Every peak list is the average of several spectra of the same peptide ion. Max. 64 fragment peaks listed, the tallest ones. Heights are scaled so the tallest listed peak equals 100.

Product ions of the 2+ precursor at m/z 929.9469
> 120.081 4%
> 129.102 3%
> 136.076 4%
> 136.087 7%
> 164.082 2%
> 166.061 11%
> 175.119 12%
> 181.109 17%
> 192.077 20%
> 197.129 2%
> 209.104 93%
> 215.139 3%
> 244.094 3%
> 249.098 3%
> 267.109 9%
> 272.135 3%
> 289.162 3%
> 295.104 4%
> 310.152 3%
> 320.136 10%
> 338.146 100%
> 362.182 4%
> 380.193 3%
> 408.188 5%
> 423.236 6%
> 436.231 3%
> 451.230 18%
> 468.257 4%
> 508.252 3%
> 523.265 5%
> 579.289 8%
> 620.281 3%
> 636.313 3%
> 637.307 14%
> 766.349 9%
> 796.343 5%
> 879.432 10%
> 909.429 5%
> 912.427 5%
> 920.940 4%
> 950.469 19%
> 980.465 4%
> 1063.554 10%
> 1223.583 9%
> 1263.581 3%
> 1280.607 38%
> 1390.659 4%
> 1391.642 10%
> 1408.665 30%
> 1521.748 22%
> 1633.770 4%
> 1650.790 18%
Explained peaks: 120.081 -> imm. F; 175.119 -> y1; 181.109 -> a2; 209.104 -> b2; 244.094 -> int(EN); 249.098 -> int(HE-18); 267.109 -> int(HE); 272.135 -> y2-17; 289.162 -> y2; 310.152 -> a3; 320.136 -> b3-18; 338.146 -> b3; 362.182 -> int(HEI-18); 380.193 -> int(HEI); 423.236 -> a4; 436.231 -> y3; 451.230 -> b4; 508.252 -> int(HEIQ); 523.265 -> y4; 579.289 -> b5; 620.281 -> y5-17; 636.313 -> b6; 637.307 -> y5; 766.349 -> y6; 796.343 -> b7; 879.432 -> y7; 909.429 -> b8; 920.940 -> precursor-18^2+; 950.469 -> y8; 980.465 -> b9; 1063.554 -> y9; 1223.583 -> y10; 1263.581 -> y11-17; 1280.607 -> y11; 1390.659 -> y12-18; 1391.642 -> y12-17; 1408.665 -> y12; 1521.748 -> y13; 1633.770 -> y14-17; 1650.790 -> y14
Best match: AHEIQGC[+57.0215]IALENSFNR (near certain, 99%)
PTMs: carbamidomethylation on C7; Share of listed intensity explained: 88%; Bonds covered: 14 of 15; Organism: Escherichia coli; Order taken from the database: A1-H2

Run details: Derived from Escherichia coli. The fragments were produced by HCD.